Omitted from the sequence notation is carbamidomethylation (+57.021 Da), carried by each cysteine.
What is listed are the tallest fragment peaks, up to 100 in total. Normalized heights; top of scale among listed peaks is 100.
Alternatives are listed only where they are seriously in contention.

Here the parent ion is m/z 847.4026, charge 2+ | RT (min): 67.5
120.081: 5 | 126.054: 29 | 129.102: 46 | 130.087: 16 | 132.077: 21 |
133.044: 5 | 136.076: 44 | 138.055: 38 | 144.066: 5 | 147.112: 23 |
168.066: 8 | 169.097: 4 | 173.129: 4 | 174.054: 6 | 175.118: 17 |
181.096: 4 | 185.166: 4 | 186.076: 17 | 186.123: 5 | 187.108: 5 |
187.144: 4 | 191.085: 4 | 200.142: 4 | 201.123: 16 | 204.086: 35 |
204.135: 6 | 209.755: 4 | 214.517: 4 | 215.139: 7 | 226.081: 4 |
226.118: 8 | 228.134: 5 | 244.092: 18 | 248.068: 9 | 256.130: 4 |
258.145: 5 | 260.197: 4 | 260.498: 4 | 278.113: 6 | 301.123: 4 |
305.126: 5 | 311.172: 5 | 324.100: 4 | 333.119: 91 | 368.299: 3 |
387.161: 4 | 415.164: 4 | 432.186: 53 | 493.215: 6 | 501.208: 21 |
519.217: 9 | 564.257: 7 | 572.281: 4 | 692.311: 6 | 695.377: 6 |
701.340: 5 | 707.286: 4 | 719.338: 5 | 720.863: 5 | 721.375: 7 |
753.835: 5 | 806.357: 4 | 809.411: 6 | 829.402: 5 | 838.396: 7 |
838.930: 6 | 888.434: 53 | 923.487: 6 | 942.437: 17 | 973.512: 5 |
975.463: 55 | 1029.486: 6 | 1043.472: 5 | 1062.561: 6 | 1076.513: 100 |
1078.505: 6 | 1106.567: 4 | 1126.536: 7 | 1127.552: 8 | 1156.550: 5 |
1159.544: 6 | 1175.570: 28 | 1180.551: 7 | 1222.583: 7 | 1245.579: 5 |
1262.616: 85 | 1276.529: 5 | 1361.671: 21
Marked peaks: 175.118 [y1 +R], 493.215 [y4 +SAC], 564.257 [y5 +A], 692.311 [y6 +Q], 888.434 [y8 +PV], 975.463 [y9 +S], 1076.513 [y10 +T], 1175.570 [y11 +V], 1262.616 [y12 +S], 1361.671 [y13 +V], 333.119 [b2 +NW(+31.99)], 432.186 [b3 +V], 519.217 [b4 +S], 719.338 [b6 +VT], 806.357 [b7 +S], 1245.579 [y12-NH3], 415.164 [b3-NH3], 501.208 [b4-H2O], 305.126 [a2], 838.396 [prec-H2O^2], 169.097 [int. VS-H2O], 173.129 [int. VT-CO], 187.108 [int. VS], 201.123 [int. VT], 228.134 [int. VQ], 133.044 [Imm-C(cam)]
Possible peptides:
1) NW(+31.99)VSVTSPVQASACR: 0.90
Precursor error: +1.0 ppm
Explained intensity: 52%
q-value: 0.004
Neutral mass: 1692.791 Da

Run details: Proteolysis: trypsin.